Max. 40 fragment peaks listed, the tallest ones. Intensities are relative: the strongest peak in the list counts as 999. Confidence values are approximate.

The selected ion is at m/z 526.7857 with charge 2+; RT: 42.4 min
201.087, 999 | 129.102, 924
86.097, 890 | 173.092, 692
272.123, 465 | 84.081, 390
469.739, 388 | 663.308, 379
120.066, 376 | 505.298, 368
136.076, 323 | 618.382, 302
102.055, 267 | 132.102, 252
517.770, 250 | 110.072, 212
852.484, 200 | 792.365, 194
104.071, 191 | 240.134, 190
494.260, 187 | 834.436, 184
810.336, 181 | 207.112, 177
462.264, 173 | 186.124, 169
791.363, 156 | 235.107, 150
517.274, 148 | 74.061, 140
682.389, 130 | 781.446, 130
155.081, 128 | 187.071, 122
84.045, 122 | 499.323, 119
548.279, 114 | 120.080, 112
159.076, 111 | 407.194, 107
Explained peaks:
- imm(T), 74.061
- imm(E-H2O), 84.045
- imm(K-NH3), 84.081
- imm(L/I), 86.097
- y1-H2O, 102.055
- y1, 120.066
- imm(Y), 136.076
- a2, 173.092
- int(GK), 186.124
- b2, 201.087
- int(AY-CO), 207.112
- int(AY), 235.107
- b3, 272.123
- y5, 505.298
- y6, 618.382
- y7, 781.446
- b8, 834.436
- y8, 852.484
Putative peptide: AEAYLGKTVT (99%)
PTMs: none
Molecular formula: C47H77N11O16
Calculated monoisotopic mass: 1051.5550 Da
Mass error: +1.8 ppm
Bond coverage: 6 of 9
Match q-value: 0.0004
Taxon: Homo sapiens
Order not shown by the fragments: A1-E2, G6-T8

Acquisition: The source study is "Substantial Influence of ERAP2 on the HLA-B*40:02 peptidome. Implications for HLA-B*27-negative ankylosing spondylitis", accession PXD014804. The origin of the sample is Homo sapiens. Experimental condition: strain: HMy2.C1R transfected with HLA-B*40:02; material: B lymphoblastoid cells; extract: HLA class I-bound peptides (W6/32 immunoaffinity, acid elution). Protease treatment was omitted before the peptides were measured. MS/MS on Q Exactive, fragmentation by HCD.